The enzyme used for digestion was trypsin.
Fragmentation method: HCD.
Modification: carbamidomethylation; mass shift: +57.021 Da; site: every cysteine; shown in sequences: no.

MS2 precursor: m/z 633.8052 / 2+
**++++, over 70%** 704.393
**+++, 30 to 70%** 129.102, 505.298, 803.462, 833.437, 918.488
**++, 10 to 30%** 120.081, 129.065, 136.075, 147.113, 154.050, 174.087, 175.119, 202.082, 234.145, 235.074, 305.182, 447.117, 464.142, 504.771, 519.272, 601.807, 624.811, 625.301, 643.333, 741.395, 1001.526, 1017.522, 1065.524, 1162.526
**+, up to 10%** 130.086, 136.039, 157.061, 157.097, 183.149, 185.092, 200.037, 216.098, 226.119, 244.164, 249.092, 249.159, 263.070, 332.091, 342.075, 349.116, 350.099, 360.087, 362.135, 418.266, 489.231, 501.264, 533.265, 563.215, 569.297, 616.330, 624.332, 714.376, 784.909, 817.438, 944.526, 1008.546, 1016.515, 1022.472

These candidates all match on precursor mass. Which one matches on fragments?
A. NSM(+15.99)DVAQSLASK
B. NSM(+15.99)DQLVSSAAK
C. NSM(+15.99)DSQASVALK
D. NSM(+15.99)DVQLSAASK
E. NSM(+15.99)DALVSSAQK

A - NSM(+15.99)DVAQSLASK. Matched ions (b and y): 14 for A, 8 for B, 8 for C, 12 for D and 8 for E.

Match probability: 99%
Marked peaks: 129.10 y1-H2O | 130.09 y1-NH3 | 147.11 y1 | 174.09 a2 | 202.08 b2 | 216.10 internal-QS | 234.15 y2 | 235.07 internal-SM(+15.99) | 263.07 internal-M(+15.99)D | 305.18 y3 | 332.09 b3-NH3 | 349.12 b3 | 350.10 internal-SM(+15.99)D | 362.14 internal-M(+15.99)DV | 418.27 y4 | 447.12 b4-NH3 | 464.14 b4 | 501.26 y10-CH4SO(2+) | 505.30 y5 | 533.27 y10(2+) | 563.22 b5 | 601.81 precursor-CH4SO(2+) | 616.33 y6-NH3 | 704.39 y7 | 803.46 y8 | 918.49 y9 | 1001.53 y10-CH4SO | 1065.52 y10